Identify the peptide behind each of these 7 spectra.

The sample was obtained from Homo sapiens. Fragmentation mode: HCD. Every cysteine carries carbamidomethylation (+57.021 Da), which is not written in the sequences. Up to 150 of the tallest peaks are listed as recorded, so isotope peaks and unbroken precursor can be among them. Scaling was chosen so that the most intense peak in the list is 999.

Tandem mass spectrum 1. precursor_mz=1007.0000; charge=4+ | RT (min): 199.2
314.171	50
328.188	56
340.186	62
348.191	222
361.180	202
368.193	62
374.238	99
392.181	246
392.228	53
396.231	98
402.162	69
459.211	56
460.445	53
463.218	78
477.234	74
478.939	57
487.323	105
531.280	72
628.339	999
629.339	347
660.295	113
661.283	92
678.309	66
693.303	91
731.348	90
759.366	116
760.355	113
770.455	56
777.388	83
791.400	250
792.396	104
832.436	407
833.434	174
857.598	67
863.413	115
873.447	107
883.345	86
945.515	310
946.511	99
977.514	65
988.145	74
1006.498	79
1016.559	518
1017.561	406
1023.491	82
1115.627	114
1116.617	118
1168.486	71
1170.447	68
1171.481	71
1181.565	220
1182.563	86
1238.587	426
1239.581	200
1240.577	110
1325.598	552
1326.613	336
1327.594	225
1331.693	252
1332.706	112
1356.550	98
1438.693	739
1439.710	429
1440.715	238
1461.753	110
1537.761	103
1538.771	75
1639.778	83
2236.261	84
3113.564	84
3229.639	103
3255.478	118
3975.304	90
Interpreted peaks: 328.188 [internal VDI], 348.191 [internal LYA], 361.180 [y(3)], 392.181 [internal DLY], 463.218 [internal DLYA], 531.280 [y(5)], 628.339 [y(6)], 629.339 [y(6) 13C], 791.400 [y(7)], 792.396 [y(7) 13C], 1023.491 [y(9)], 1181.565 [y(11)], 1182.563 [y(11) 13C], 1238.587 [y(12)], 1239.581 [y(12) 13C], 1240.577 [y(12) 13C2], 1325.598 [y(13)], 1326.613 [y(13) 13C], 1438.693 [y(14)], 1537.761 [y(15)], 1538.771 [y(15) 13C], 3229.639 [y(29)]
Best match: TTFNSIMKCDVDIRKDLYANTVLSGGTTMYPGIADR picked at isotope +1, probable, 85%
Chemical formula: C173H279N47O57S3
Precursor neutral mass: 4023.971 Da (M+1 peak)

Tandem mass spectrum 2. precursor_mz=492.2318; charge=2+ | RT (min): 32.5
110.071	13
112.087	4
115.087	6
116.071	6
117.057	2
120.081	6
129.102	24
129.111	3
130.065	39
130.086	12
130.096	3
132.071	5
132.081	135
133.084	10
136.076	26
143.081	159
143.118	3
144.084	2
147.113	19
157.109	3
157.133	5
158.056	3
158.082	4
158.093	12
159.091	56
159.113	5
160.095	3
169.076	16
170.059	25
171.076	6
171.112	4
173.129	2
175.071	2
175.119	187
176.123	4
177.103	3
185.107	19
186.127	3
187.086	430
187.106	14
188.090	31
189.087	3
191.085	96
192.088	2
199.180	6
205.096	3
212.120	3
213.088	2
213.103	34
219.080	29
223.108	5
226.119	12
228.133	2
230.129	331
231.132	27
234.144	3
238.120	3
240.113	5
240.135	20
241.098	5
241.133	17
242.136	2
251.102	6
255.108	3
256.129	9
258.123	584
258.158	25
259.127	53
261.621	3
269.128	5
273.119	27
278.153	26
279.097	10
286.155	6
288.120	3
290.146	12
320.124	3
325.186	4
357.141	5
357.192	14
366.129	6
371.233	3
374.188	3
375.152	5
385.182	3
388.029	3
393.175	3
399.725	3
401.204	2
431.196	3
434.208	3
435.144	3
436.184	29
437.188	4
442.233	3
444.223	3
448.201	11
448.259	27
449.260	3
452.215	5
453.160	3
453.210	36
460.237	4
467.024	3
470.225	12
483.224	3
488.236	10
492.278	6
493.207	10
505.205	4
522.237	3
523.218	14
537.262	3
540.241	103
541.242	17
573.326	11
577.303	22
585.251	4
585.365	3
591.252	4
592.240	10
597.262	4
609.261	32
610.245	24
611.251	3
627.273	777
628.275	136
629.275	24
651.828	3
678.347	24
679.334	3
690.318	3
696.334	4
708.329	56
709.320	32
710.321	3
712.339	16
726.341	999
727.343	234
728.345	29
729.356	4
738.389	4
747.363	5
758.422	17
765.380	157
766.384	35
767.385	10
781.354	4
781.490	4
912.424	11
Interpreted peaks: 112.087 [Imm-R-17], 136.076 [Imm-Y], 157.109 [y(1)-18], 158.093 [y(1)-17], 159.091 [Imm-W], 159.113 [internal VS-28], 160.095 [Imm-W 13C], 175.071 [internal SS], 175.119 [y(1)], 176.123 [y(1) 13C], 187.106 [internal VS], 223.108 [internal SY-28], 230.129 [a(2)], 231.132 [a(2) 13C], 240.113 [b(2)-18], 251.102 [internal SY], 258.123 [b(2)], 258.158 [internal WV-28], 259.127 [b(2) 13C], 261.621 [y(4)-18(2+)], 273.119 [y(2)-17], 279.097 [internal YD], 286.155 [internal WV], 290.146 [y(2)], 357.192 [b(3)], 366.129 [internal SYD], 436.184 [y(3)-17], 437.188 [y(3)-17 13C], 444.223 [b(4)], 448.201 [y(7)-17(2+)], 453.160 [internal SSYD], 453.210 [y(3)], 483.224 [precursor-18(2+)], 523.218 [y(4)-17], 540.241 [y(4)], 541.242 [y(4) 13C], 609.261 [y(5)-18], 610.245 [y(5)-17], 611.251 [y(5)-17 13C], 627.273 [y(5)], 628.275 [y(5) 13C], 629.275 [y(5) 13C2], 708.329 [y(6)-18], 709.320 [y(6)-17], 710.321 [y(6)-17 13C], 726.341 [y(6)], 727.343 [y(6) 13C], 728.345 [y(6) 13C2], 912.424 [y(7)]
Best match: AWVSSYDR, secure, 99%
Chemical formula: C44H62N12O14
Species: Homo sapiens
Precursor neutral mass: 982.449 Da

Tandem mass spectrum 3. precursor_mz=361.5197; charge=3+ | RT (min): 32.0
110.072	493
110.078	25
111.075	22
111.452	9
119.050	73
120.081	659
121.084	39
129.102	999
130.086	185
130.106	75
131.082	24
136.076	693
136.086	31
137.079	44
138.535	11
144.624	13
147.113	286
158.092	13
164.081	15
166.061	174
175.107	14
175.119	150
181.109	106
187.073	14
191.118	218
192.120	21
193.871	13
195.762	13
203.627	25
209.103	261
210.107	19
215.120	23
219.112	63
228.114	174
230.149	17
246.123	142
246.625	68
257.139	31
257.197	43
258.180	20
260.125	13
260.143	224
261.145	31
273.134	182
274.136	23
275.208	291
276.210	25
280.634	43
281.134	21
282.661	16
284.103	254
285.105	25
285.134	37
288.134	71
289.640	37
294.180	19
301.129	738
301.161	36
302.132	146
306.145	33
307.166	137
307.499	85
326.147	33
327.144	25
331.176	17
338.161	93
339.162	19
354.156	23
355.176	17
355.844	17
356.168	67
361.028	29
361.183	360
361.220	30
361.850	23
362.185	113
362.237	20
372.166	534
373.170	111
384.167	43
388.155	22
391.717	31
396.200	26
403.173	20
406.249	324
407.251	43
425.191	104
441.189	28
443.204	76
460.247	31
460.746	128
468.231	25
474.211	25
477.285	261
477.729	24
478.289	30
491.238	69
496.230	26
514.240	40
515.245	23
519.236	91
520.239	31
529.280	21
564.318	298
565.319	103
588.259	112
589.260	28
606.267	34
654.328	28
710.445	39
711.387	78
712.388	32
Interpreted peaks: 110.072 [Imm-H], 111.075 [Imm-H 13C], 120.081 [Imm-F], 121.084 [Imm-F 13C], 129.102 [y(1)-18], 130.086 [y(1)-17], 130.106 [y(1)-18 13C], 136.076 [Imm-Y], 137.079 [Imm-Y 13C], 147.113 [y(1)], 181.109 [internal HA-28], 191.118 [internal AF-28], 192.120 [internal AF-28 13C], 203.627 [y(3)(2+)], 209.103 [internal HA], 210.107 [internal HA 13C], 219.112 [internal AF], 257.197 [y(2)-18], 258.180 [y(2)-17], 260.125 [b(4)(2+)], 260.143 [internal MK], 261.145 [internal MK 13C], 273.134 [a(2)], 274.136 [a(2) 13C], 275.208 [y(2)], 276.210 [y(2) 13C], 282.661 [y(5)(2+)], 288.134 [internal AFS-18], 301.129 [b(2)], 302.132 [b(2) 13C], 306.145 [internal AFS], 307.166 [y(8)(3+)], 307.499 [y(8)(3+) 13C], 354.156 [b(3)-18], 355.844 [precursor-17(3+)], 372.166 [b(3)], 373.170 [b(3) 13C], 391.717 [y(7)(2+)], 406.249 [y(3)], 407.251 [y(3) 13C], 443.204 [internal HAFS], 460.247 [y(8)(2+)], 477.285 [y(4)], 478.289 [y(4) 13C], 491.238 [a(4)], 519.236 [b(4)], 520.239 [b(4) 13C], 564.318 [y(5)], 565.319 [y(5) 13C], 588.259 [b(5)-18], 589.260 [b(5)-18 13C], 606.267 [b(5)], 711.387 [y(6)], 712.388 [y(6) 13C]
Best match: YHAFSAMKK, secure, 99%
Chemical formula: C50H75N13O12S
Species: Homo sapiens
Precursor neutral mass: 1081.537 Da

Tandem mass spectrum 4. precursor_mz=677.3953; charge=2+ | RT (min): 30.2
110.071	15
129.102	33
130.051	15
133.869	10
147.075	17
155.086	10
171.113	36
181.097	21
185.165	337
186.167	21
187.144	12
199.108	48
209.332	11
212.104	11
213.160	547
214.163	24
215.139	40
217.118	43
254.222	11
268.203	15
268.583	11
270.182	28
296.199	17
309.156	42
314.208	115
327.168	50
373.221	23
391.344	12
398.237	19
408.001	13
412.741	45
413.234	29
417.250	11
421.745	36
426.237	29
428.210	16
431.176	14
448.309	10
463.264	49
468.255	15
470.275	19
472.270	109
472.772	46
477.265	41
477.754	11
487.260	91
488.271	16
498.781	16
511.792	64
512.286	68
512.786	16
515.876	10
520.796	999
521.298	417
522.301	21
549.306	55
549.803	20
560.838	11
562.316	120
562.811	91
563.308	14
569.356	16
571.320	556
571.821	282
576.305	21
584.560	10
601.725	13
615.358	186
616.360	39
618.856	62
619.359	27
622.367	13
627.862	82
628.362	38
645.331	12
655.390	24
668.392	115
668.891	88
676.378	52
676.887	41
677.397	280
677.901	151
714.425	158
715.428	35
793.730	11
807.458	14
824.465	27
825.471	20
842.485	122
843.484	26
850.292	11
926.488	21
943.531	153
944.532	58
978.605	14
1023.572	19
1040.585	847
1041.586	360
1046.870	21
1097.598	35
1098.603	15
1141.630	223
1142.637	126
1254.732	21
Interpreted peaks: 185.165 [a(2)], 186.167 [a(2) 13C], 187.144 [internal LT-28], 199.108 [y(2)-18], 213.160 [b(2)], 214.163 [b(2) 13C], 215.139 [internal LT], 217.118 [y(2)], 296.199 [b(3)-18], 309.156 [internal PTQ-18], 314.208 [b(3)], 327.168 [internal PTQ], 373.221 [y(3)], 412.741 [y(7)-18(2+)], 413.234 [y(7)-17(2+)], 421.745 [y(7)(2+)], 426.237 [internal PTQV], 463.264 [y(8)-18(2+)], 470.275 [internal QVKN], 472.270 [y(8)(2+)], 472.772 [y(8)(2+) 13C], 487.260 [y(4)], 511.792 [y(9)-18(2+)], 512.286 [y(9)-17(2+)], 512.786 [y(9)-17(2+) 13C], 520.796 [y(9)(2+)], 521.298 [y(9)(2+) 13C], 562.316 [y(10)-18(2+)], 571.320 [y(10)(2+)], 571.821 [y(10)(2+) 13C], 615.358 [y(5)], 616.360 [y(5) 13C], 618.856 [y(11)-18(2+)], 619.359 [y(11)-18(2+) 13C], 627.862 [y(11)(2+)], 628.362 [y(11)(2+) 13C], 668.392 [precursor-18(2+)], 668.891 [precursor-18(2+) 13C], 677.397 [precursor(2+)], 677.901 [precursor(2+) 13C], 714.425 [y(6)], 715.428 [y(6) 13C], 842.485 [y(7)], 843.484 [y(7) 13C], 943.531 [y(8)], 944.532 [y(8) 13C], 1040.585 [y(9)], 1041.586 [y(9) 13C], 1141.630 [y(10)], 1142.637 [y(10) 13C]
Best match: VLTPTQVKNRPT, secure, 99%
Chemical formula: C59H104N18O18
Species: Homo sapiens
Precursor neutral mass: 1352.776 Da

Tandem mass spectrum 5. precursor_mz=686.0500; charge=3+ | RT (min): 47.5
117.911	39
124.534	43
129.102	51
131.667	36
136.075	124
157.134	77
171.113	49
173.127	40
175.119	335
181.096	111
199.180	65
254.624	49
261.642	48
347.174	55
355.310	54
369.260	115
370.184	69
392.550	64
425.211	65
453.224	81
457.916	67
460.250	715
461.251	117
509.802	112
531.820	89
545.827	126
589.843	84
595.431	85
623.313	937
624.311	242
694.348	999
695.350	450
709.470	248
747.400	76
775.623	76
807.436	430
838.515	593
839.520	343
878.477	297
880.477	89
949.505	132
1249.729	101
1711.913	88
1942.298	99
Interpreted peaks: 136.075 [Imm-Y], 171.113 [internal GL], 175.119 [y(1)], 369.260 [b(3)], 460.250 [y(4)], 461.251 [y(4) 13C], 509.802 [b(9)-18(2+)], 589.843 [b(11)(2+)], 595.431 [b(5)], 623.313 [y(5)], 624.311 [y(5) 13C], 694.348 [y(6)], 695.350 [y(6) 13C], 709.470 [b(6)], 807.436 [y(7)], 838.515 [b(7)], 839.520 [b(7) 13C], 878.477 [y(8)], 949.505 [y(9)], 1249.729 [b(12)]
Best match: VLRIINEPTAAAIAYGLDR, probable, 90%
Chemical formula: C92H154N26O27
Precursor neutral mass: 2055.128 Da

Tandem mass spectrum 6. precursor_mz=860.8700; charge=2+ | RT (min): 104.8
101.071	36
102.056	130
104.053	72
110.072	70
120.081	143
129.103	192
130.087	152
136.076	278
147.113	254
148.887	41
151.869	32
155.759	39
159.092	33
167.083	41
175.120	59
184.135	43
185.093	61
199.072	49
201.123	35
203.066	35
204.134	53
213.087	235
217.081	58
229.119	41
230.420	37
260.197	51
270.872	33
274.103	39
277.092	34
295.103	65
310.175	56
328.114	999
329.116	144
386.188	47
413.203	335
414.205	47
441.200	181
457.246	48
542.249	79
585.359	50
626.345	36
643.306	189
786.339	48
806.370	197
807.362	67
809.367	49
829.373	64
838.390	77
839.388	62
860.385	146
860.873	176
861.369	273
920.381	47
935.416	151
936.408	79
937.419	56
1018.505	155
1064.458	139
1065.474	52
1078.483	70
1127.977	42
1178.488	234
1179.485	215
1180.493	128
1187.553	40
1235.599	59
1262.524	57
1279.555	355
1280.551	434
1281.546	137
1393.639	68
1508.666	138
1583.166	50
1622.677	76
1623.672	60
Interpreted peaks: 102.056 [Imm-E], 120.081 [Imm-F], 129.103 [y(1)-18], 130.087 [y(1)-17], 136.076 [Imm-Y], 147.113 [y(1)], 185.093 [a(2)], 201.123 [internal DI-28], 213.087 [b(2)], 229.119 [internal DI], 310.175 [y(2)], 328.114 [b(3)], 329.116 [b(3) 13C], 413.203 [a(4)], 414.205 [a(4) 13C], 441.200 [b(4)], 457.246 [y(3)], 542.249 [b(5)], 643.306 [y(5)], 806.370 [y(6)], 935.416 [y(7)], 1064.458 [y(8)], 1178.488 [y(9)], 1179.485 [y(9) 13C], 1180.493 [y(9) 13C2], 1262.524 [y(10)-17], 1279.555 [y(10)], 1280.551 [y(10) 13C], 1281.546 [y(10) 13C2], 1622.677 [y(13)], 1623.672 [y(13) 13C]
Best match: PDDITNEEYGEFYK picked at isotope +1, probable, 85%; else PDDITN[+0.9840]EEYGEFYK, outside chance, 5%
Deamidation and a 13C precursor both add about 1 Da.
Chemical formula: C77H106N16O29
Species: Homo sapiens
Precursor neutral mass: 1719.725 Da (M+1 peak)

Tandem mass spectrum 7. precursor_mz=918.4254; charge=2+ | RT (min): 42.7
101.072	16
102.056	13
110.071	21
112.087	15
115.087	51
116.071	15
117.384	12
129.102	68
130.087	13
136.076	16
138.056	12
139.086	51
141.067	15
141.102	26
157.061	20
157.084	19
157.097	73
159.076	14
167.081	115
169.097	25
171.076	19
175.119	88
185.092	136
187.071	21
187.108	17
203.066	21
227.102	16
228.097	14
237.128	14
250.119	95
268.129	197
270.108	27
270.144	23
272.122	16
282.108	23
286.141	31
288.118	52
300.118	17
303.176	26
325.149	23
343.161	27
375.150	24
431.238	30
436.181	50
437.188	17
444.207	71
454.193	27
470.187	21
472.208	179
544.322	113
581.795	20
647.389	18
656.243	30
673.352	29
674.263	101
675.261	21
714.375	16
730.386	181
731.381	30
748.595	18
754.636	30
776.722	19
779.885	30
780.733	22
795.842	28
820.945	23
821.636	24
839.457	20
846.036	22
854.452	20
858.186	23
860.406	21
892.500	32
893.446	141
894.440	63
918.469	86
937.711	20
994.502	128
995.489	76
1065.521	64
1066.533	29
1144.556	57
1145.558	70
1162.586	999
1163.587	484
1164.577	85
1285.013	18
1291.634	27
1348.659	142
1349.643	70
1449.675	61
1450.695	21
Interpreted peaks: 101.072 [Imm-Q], 102.056 [Imm-E], 112.087 [Imm-R-17], 136.076 [Imm-Y], 141.067 [internal TG-18], 141.102 [internal PA-28], 157.097 [internal PS-28], 159.076 [internal TG], 167.081 [internal PS-18], 169.097 [internal PA], 175.119 [y(1)], 185.092 [internal PS], 187.071 [internal GE], 203.066 [b(2)], 227.102 [internal EP], 268.129 [internal PST-18], 270.108 [internal TGE-18], 270.144 [internal PAT], 272.122 [a(3)], 282.108 [b(3)-18], 286.141 [internal PST], 288.118 [internal TGE], 300.118 [b(3)], 303.176 [y(2)], 343.161 [internal PSTG], 375.150 [internal STGE], 431.238 [y(3)], 470.187 [b(5)-18], 544.322 [y(4)], 581.795 [y(10)(2+)], 656.243 [b(7)-18], 673.352 [y(5)], 674.263 [b(7)], 675.261 [b(7) 13C], 730.386 [y(6)], 893.446 [y(7)], 994.502 [y(8)], 1065.521 [y(9)], 1066.533 [y(9) 13C], 1144.556 [y(10)-18], 1145.558 [y(10)-17], 1162.586 [y(10)], 1163.587 [y(10) 13C], 1291.634 [y(11)], 1348.659 [y(12)], 1449.675 [y(13)]
Best match: SDPSTGEPATYGELQQR, secure, 99%
Chemical formula: C76H118N22O31
Species: Homo sapiens
Precursor neutral mass: 1834.836 Da